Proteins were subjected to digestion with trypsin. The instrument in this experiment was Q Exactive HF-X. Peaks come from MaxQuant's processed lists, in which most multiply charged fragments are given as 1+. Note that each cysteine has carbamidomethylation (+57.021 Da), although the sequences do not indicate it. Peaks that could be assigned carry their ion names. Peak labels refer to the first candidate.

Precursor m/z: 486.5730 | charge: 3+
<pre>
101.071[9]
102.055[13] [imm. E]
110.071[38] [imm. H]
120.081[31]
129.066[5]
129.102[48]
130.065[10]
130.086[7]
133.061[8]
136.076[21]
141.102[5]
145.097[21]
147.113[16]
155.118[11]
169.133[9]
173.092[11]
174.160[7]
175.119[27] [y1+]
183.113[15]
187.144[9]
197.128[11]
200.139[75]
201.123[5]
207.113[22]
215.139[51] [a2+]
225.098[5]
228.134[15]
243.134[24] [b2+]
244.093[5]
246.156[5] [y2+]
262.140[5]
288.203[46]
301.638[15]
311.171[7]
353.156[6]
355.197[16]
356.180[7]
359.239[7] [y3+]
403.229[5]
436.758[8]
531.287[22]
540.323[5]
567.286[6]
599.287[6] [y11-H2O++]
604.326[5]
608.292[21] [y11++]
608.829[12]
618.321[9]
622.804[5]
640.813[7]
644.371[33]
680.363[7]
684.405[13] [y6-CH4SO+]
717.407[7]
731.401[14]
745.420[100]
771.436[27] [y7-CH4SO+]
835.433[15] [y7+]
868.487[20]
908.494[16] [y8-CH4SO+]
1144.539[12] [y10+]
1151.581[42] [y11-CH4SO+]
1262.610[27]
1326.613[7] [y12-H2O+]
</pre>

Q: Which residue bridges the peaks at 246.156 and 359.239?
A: Gap 113.083: leucine or isoleucine (L/I), residue mass 113.084.

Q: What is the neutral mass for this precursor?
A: Mass (neutral) 1456.697 Da, computed as (m/z − 1.00728) × 3.

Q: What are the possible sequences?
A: LEAGDHSM[Oxidation]ELLAR - 99%

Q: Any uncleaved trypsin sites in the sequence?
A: It has none.

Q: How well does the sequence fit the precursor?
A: Calculated m/z: 486.5733; error: -0.6 ppm.

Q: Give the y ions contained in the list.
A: y1, y2, y3, y7, y10 and y11.